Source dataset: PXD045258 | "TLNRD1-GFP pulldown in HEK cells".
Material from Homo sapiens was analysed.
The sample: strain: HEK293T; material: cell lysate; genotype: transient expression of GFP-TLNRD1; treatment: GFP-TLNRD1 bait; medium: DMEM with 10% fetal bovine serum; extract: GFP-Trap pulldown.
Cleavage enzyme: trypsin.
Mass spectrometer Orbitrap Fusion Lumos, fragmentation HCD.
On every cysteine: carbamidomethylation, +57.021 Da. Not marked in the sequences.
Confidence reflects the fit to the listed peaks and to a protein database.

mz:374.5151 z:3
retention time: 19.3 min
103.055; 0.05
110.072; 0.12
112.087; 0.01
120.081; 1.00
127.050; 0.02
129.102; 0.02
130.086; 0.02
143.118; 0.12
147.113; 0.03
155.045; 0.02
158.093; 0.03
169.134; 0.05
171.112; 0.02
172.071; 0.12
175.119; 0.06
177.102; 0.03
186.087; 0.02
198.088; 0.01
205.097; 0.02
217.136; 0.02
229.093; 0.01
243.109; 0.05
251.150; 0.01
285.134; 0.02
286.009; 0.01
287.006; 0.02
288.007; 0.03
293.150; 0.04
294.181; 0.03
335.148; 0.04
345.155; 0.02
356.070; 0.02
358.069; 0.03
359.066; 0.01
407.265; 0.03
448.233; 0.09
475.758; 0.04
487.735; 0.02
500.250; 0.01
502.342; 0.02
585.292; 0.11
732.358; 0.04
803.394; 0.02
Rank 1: FGNAFHLCR
Match confidence: very strong, 99%
PTMs: only the fixed ones; Formula: C50H72N16O12S; Calculated monoisotopic mass: 1120.5236 Da; Precursor error: -0.1 ppm; Bonds covered: 8 of 8; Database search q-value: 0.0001; Source protein: Pre-mRNA-processing-splicing factor 8 (PRPF8, Q6P2Q9); Position in protein: 540-548; Species: Homo sapiens; Residues the ladder does not order: none
What each peak is: 110.072 = immonium H, 112.087 = immonium R-NH3, 120.081 = immonium F, 158.093 = y1-NH3, 172.071 = internal GN, 175.119 = y1, 177.102 = a2, 186.087 = internal NA, 205.097 = b2, 243.109 = internal GNA, 251.150 = internal HL, 285.134 = internal FH, 293.150 = y4(2+), 335.148 = y2, 448.233 = y3, 487.735 = y8(2+), 585.292 = y4, 732.358 = y5, 803.394 = y6